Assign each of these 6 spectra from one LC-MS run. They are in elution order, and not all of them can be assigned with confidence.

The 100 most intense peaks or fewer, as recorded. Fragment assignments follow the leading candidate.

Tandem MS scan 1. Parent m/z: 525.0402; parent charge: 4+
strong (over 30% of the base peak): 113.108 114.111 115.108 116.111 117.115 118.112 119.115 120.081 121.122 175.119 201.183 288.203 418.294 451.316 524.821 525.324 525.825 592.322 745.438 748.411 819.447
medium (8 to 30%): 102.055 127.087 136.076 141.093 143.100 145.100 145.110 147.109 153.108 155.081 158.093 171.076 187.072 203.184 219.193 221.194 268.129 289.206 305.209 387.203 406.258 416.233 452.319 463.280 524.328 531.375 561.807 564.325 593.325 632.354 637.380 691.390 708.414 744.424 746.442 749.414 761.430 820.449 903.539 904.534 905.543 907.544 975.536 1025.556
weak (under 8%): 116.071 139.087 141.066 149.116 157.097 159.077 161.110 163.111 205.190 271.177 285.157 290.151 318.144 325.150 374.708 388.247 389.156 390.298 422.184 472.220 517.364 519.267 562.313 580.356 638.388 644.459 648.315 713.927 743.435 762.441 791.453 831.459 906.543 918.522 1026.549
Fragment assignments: 451.316 -> y1 +K[iTRAQ8plex], 580.356 -> y2 +E, 637.380 -> y3 +G, 708.414 -> y4 +A, 1025.556 -> y7 +P[Oxidation]GF, 561.807 -> y8(2+) +P, 406.258 -> b1 +[iTRAQ8plex]-T, 463.280 -> b2 +G, 592.322 -> b3 +E, 691.390 -> b4 +V, 748.411 -> b5 +G, 819.447 -> b6 +A, 918.522 -> b7 +V, 975.536 -> b8 +G, 564.325 -> a3, 791.453 -> a6, 268.129 -> int GPP[Oxidation], 285.157 -> int GAVG, 318.144 -> int P[Oxidation]GF, 325.150 -> int GPP[Oxidation]G, 102.055 -> E immonium, 305.209 -> intact tag, 113.108 -> reporter ion, 114.111 -> reporter ion, 115.108 -> reporter ion, 116.111 -> reporter ion, 117.115 -> reporter ion, 118.112 -> reporter ion, 119.115 -> reporter ion, 121.122 -> reporter ion, 452.319 -> y1+i, 562.313 -> y8(2+)+i, 593.325 -> b3+i, 638.388 -> y3+i, 749.414 -> b5+i, 820.449 -> b6+i
Candidates:
* [iTRAQ8plex]-TGEVGAVGPP[Oxidation]GFAGEK[iTRAQ8plex]: likely, 70%
* other: unlikely, 30%

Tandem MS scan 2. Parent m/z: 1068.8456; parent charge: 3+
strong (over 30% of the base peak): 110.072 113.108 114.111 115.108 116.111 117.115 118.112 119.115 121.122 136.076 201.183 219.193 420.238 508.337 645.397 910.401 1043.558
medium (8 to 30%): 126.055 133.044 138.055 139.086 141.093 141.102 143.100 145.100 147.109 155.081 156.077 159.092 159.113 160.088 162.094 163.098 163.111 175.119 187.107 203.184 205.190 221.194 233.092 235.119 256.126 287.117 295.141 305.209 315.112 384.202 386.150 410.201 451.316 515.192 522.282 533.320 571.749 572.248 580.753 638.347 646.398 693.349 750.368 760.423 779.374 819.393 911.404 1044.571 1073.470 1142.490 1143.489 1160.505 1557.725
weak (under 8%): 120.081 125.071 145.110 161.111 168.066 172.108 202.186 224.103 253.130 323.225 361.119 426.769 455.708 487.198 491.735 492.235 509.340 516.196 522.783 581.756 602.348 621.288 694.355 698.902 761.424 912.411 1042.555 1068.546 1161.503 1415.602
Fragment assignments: 451.316 -> y1 +K[iTRAQ8plex], 508.337 -> y2 +G, 645.397 -> y3 +H, 760.423 -> y4 +N[Deamidated], 1043.558 -> y6 +PW, 522.282 -> y6(2+), 1557.725 -> y11, 779.374 -> y11(2+), 420.238 -> b1 +[iTRAQ8plex]-D, 533.320 -> b2 +L, 693.349 -> b3 +C[Carbamidomethyl], 750.368 -> b4 +G, 910.401 -> b5 +C[Carbamidomethyl], 1073.470 -> b6 +Y, 1160.505 -> b7 +S, 1142.490 -> b7-H2O, 1415.602 -> b10-H2O, 315.112 -> int PGC[Carbamidomethyl], 361.119 -> int C[Carbamidomethyl]AE, 386.150 -> int PGC[Carbamidomethyl]A, 515.192 -> int PGC[Carbamidomethyl]AE, 110.072 -> H immonium, 133.044 -> C(cam) immonium, 136.076 -> Y immonium, 159.092 -> W immonium, 305.209 -> intact tag, 113.108 -> reporter ion, 114.111 -> reporter ion, 115.108 -> reporter ion, 116.111 -> reporter ion, 117.115 -> reporter ion, 118.112 -> reporter ion, 119.115 -> reporter ion, 121.122 -> reporter ion, 509.340 -> y2+i, 516.196 -> int PGC[Carbamidomethyl]AE+i, 522.783 -> y6(2+)+i, 646.398 -> y3+i, 694.355 -> b3+i, 761.424 -> y4+i, 911.404 -> b5+i, 912.411 -> b5+2i, 1044.571 -> y6+i, 1143.489 -> b7-H2O+i, 1161.503 -> b7+i
Candidates:
* [iTRAQ8plex]-DLC[Carbamidomethyl]GC[Carbamidomethyl]YSVSSVLPGC[Carbamidomethyl]AEPWN[Deamidated]HGK[iTRAQ8plex] as its M+2 isotope: probable, 90%

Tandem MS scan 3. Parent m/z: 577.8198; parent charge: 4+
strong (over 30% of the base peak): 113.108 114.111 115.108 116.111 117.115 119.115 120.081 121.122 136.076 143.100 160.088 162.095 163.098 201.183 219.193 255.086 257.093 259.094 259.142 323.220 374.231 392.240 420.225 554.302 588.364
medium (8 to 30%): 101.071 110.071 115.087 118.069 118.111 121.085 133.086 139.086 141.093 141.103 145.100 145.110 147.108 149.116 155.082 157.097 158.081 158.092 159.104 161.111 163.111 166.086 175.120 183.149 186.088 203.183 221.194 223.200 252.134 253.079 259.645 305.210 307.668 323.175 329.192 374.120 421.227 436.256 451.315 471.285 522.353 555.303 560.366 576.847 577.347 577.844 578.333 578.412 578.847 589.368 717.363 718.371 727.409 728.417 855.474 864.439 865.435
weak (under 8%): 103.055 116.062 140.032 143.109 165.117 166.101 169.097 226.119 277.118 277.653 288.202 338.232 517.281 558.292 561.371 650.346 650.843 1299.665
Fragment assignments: 175.120 -> y1 +R, 329.192 -> y3 +GP, 554.302 -> y5 +PQ, 277.653 -> y5(2+), 717.363 -> y6 +Y, 864.439 -> y7 +F, 1299.665 -> y11, 650.346 -> y11(2+), 392.240 -> b1 +[iTRAQ8plex]-S, 588.364 -> b3 +PV, 158.092 -> y1-NH3, 471.285 -> b2-H2O, 560.366 -> a3, 226.119 -> int GPA, 252.134 -> int PPG, 420.225 -> int PPGPA, 436.256 -> int PPLQ, 101.071 -> Q immonium, 136.076 -> Y immonium, 305.210 -> intact tag, 113.108 -> reporter ion, 114.111 -> reporter ion, 115.108 -> reporter ion, 116.111 -> reporter ion, 117.115 -> reporter ion, 118.111 -> reporter ion, 119.115 -> reporter ion, 121.122 -> reporter ion, 421.227 -> int PPGPA+i, 555.303 -> y5+i, 561.371 -> a3+i, 589.368 -> b3+i, 650.843 -> y11(2+)+i, 718.371 -> y6+i, 865.435 -> y7+i
Candidates:
* [iTRAQ8plex]-SPVPPGPAPPLQFYPQGPR as its M+2 isotope: confident, 99%

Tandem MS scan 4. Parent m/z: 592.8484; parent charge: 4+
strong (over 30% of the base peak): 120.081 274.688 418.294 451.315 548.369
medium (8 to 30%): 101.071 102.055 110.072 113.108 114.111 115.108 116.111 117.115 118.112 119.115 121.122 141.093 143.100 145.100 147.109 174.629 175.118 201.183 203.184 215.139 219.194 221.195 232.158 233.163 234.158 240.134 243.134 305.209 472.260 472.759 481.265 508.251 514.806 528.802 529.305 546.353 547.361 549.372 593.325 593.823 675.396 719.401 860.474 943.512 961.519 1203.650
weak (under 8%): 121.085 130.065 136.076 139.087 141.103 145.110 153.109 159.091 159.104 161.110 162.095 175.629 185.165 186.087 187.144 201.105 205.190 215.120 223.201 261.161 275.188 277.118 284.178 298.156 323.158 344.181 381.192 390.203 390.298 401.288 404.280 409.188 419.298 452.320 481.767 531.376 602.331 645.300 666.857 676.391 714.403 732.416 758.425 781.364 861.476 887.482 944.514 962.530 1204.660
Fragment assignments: 451.315 -> y1 +K[iTRAQ8plex], 548.369 -> y2 +P, 274.688 -> y2(2+), 418.294 -> b1 +[iTRAQ8plex]-L, 546.353 -> b2 +Q, 675.396 -> b3 +E, 732.416 -> b4 +G, 860.474 -> b5 +Q, 961.519 -> b6 +T, 1203.650 -> b8 +LE, 714.403 -> b4-H2O, 943.512 -> b6-H2O, 390.298 -> a1, 344.181 -> int TLE, 390.203 -> int LEF, 101.071 -> Q immonium, 102.055 -> E immonium, 305.209 -> intact tag, 113.108 -> reporter ion, 114.111 -> reporter ion, 115.108 -> reporter ion, 116.111 -> reporter ion, 117.115 -> reporter ion, 118.112 -> reporter ion, 119.115 -> reporter ion, 121.122 -> reporter ion, 275.188 -> y2(2+)+i, 419.298 -> b1+i, 452.320 -> y1+i, 547.361 -> b2+i, 549.372 -> y2+i, 861.476 -> b5+i, 944.514 -> b6-H2O+i, 962.530 -> b6+i, 1204.660 -> b8+i
Candidates:
* [iTRAQ8plex]-LQEGQTLEFLVASVPK[iTRAQ8plex] as its M+1 isotope: confident, 99%

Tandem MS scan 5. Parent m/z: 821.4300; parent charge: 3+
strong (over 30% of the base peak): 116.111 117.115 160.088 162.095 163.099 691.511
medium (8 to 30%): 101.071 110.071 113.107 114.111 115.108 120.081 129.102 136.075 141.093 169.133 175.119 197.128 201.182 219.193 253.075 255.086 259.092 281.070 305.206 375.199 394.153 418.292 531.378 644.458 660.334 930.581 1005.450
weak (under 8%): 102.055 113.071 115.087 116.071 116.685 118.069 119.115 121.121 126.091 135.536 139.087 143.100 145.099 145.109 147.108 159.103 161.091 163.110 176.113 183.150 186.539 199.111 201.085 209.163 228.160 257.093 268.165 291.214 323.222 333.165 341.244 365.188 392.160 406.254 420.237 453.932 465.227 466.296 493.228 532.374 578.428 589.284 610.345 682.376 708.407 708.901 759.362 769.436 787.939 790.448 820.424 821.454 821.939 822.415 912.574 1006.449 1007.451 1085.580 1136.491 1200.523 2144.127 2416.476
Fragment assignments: 175.119 -> y1 +R, 375.199 -> y3 +AE, 589.284 -> y5 +VD, 660.334 -> y6 +A, 1005.450 -> y9 +TED, 1136.491 -> y10 +M, 418.292 -> b1 +[iTRAQ8plex]-I, 531.378 -> b2 +L, 644.458 -> b3 +L, 930.581 -> b6 +QGT, 912.574 -> b6-H2O, 101.071 -> Q immonium, 102.055 -> E immonium, 113.107 -> reporter ion, 114.111 -> reporter ion, 115.108 -> reporter ion, 116.111 -> reporter ion, 117.115 -> reporter ion, 119.115 -> reporter ion, 121.121 -> reporter ion, 1006.449 -> y9+i, 1007.451 -> y9+2i
Candidates:
* [iTRAQ8plex]-ILLQGTPVAQMTEDAVDAER as its M+1 isotope: likely, 80%
* [iTRAQ8plex]-ILLQGTPVAQ[Deamidated]MTEDAVDAER: unlikely, 15%
Either deamidation, or the instrument picked a heavier isotope.

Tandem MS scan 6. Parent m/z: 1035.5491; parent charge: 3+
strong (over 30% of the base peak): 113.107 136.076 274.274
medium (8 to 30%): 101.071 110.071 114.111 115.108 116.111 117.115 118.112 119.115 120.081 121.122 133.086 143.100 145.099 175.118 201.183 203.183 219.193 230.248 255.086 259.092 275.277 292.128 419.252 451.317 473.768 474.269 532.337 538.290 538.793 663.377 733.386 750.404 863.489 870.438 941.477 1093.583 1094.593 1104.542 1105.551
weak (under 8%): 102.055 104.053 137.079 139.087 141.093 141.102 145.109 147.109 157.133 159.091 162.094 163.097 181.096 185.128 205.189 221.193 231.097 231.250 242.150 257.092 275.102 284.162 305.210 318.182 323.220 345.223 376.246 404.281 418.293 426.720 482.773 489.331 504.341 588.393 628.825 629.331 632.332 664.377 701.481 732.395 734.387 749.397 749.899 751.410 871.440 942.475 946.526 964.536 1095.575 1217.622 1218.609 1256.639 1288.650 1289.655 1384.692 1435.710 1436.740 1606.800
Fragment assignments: 175.118 -> y1 +R, 345.223 -> y3 +GL, 474.269 -> y4 +E, 632.332 -> y6 +AS, 733.386 -> y7 +T, 870.438 -> y8 +H, 941.477 -> y9 +A, 1104.542 -> y10 +Y, 1217.622 -> y11 +I, 1288.650 -> y12 +A, 1435.710 -> y13 +F, 419.252 -> b1 +[iTRAQ8plex]-N, 532.337 -> b2 +L, 663.377 -> b3 +M, 750.404 -> b4 +S, 863.489 -> b5 +L, 964.536 -> b6 +T, 1093.583 -> b7 +E, 1256.639 -> b8 +Y, 1384.692 -> b9 +Q, 426.720 -> y8-H2O(2+), 732.395 -> b4-H2O, 946.526 -> b6-H2O, 504.341 -> a2, 318.182 -> int AVF, 101.071 -> Q immonium, 102.055 -> E immonium, 104.053 -> M immonium, 110.071 -> H immonium, 136.076 -> Y immonium, 305.210 -> intact tag, 113.107 -> reporter ion, 114.111 -> reporter ion, 115.108 -> reporter ion, 116.111 -> reporter ion, 117.115 -> reporter ion, 118.112 -> reporter ion, 119.115 -> reporter ion, 121.122 -> reporter ion, 137.079 -> Y immonium+i, 664.377 -> b3+i, 734.387 -> y7+i, 751.410 -> b4+i, 871.440 -> y8+i, 942.475 -> y9+i, 1094.593 -> b7+i, 1105.551 -> y10+i, 1289.655 -> y12+i
Candidates:
* [iTRAQ8plex]-NLMSLTEYQIAVFAIYAHTASEGLR as its M+2 isotope: confident, 99%

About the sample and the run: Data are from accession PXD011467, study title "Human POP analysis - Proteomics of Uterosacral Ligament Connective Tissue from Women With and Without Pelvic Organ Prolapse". Derived from Homo sapiens. The sample: material: uterosacral ligament connective tissue. The digest was prepared with trypsin. What were the spectra measured on? Q Exactive.